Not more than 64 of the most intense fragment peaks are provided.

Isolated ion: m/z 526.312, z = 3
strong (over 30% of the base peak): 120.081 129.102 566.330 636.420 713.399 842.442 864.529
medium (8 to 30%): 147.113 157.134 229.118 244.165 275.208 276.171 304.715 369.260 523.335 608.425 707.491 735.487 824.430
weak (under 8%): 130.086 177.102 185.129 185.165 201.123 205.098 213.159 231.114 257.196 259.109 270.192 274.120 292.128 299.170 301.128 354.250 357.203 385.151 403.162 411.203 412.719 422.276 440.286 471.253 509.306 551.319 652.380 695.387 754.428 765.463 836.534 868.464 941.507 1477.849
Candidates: {"VLRPGIVEFGSFKK": "very high, 99%"}
Modifications: none; Monoisotopic mass: 1575.9137 Da; Matched intensity: 89%; Organism: Nitrososphaera viennensis; Observed mass: 1575.914 Da
Annotation: 120.08 = Imm-F | 129.10 = y1-18 | 130.09 = y1-17 | 147.11 = y1 | 177.10 = FG-28 internal | 185.17 = a2 | 201.12 = VE-28 internal | 205.10 = FG internal | 213.16 = b2 | 229.12 = VE internal | 257.20 = y2-18 | 270.19 = LR internal | 274.12 = FGS-18 internal | 275.21 = y2 | 276.17 = FK internal | 292.13 = FGS internal | 357.20 = y6^2 | 369.26 = b3 | 412.72 = y7-18^2 | 422.28 = y3 | 471.25 = y8^2 | 509.31 = y4 | 523.34 = b5 | 566.33 = y5 | 608.43 = a6 | 636.42 = b6 | 695.39 = y6-18 | 707.49 = a7 | 713.40 = y6 | 735.49 = b7 | 824.43 = y7-18 | 836.53 = a8 | 842.44 = y7 | 864.53 = b8 | 941.51 = y8 | 1477.85 = y13

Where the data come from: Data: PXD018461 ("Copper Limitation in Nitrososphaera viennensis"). Source organism: Nitrososphaera viennensis EN76. Sample conditions: strain: EN76; material: cells; treatment: copper limitation (TETA chelator); time: 13 days; extract: TRIzol protein extract. Digest: trypsin. Instrument of acquisition: Q Exactive Plus. Multiply charged fragments may be listed at their singly charged m/z, since the data were charge-deconvoluted.